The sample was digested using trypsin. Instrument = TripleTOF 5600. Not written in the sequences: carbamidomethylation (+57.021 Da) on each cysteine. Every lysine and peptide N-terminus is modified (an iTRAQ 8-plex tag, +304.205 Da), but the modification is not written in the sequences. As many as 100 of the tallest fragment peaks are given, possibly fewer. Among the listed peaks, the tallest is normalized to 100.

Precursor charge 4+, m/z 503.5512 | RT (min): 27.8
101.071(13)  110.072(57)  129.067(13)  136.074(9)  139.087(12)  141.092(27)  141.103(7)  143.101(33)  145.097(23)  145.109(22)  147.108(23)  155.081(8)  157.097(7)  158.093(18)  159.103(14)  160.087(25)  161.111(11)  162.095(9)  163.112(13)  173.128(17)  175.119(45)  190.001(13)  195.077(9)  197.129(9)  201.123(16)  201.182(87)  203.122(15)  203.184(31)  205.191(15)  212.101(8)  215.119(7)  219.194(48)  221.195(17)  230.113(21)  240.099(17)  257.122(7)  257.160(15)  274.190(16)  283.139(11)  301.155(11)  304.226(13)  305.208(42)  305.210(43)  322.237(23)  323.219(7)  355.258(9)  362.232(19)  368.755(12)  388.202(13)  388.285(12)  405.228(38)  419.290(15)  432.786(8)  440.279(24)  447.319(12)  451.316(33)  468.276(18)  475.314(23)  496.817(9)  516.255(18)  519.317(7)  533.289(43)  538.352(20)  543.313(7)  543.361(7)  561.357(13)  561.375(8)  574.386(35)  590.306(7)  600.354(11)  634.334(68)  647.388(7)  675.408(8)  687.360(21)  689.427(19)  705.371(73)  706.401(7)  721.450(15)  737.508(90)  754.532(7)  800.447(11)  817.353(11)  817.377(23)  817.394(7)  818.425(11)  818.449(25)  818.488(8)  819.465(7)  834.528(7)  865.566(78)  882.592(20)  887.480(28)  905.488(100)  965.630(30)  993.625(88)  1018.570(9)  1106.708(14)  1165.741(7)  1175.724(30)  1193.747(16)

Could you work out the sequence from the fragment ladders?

The precursor, m/z 503.5512 with charge state 4+, has neutral mass 2010.176 Da.

y ladder, starting at 19.018 for water plus a proton, read from the C-terminus:
y1 175.119: +156.101 = R
y2 274.190: +99.071 = V
y3 405.228: +131.038 = M
y4 533.289: +128.061 = Q
y5 634.334: +101.045 = T
y6 705.371: +71.037 = A
y7 818.449: +113.078 = L/I
y8 905.488: +87.039 = S
y9 1018.570: +113.082 = L/I
The gap from the last y ion to the whole peptide (MH+) is 992.61, which corresponds to a gap (residues unknown)

b series read N-terminus first; origin at a proton (1.007):
b1 737.508: +736.501 = K(+304.21) with the terminal +304.21
b2 865.566: +128.058 = Q
b3 993.625: +128.059 = Q
b4 1106.708: +113.083 = L/I
b5 1193.747: +87.039 = S

Calculated mass 2010.187 Da; matched peptide KQQISLATQMVR. Caveat: nothing in these steps tells L from I.

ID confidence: very strong
Explained peaks: immonium Q = 101.071, y1-NH3 = 158.093, int(IS-CO) = 173.128, y1 = 175.119, int(IS) = 201.123, int(TQ-H2O) = 212.101, int(TQ) = 230.113, int(QQ) = 257.122, y2-NH3 = 257.160, y2 = 274.190, whole tag = 305.210, y3-NH3 = 388.202, y3 = 405.228, y4-NH3 = 516.255, y4 = 533.289, y5 = 634.334, y6-H2O = 687.360, b7++ = 689.427, y6 = 705.371, b1 = 737.508, y7-H2O = 800.447, y7 = 818.449, b2 = 865.566, y8-H2O = 887.480, y8 = 905.488, a3 = 965.630, b3 = 993.625, y9 = 1018.570, b4 = 1106.708, b5-H2O = 1175.724, b5 = 1193.747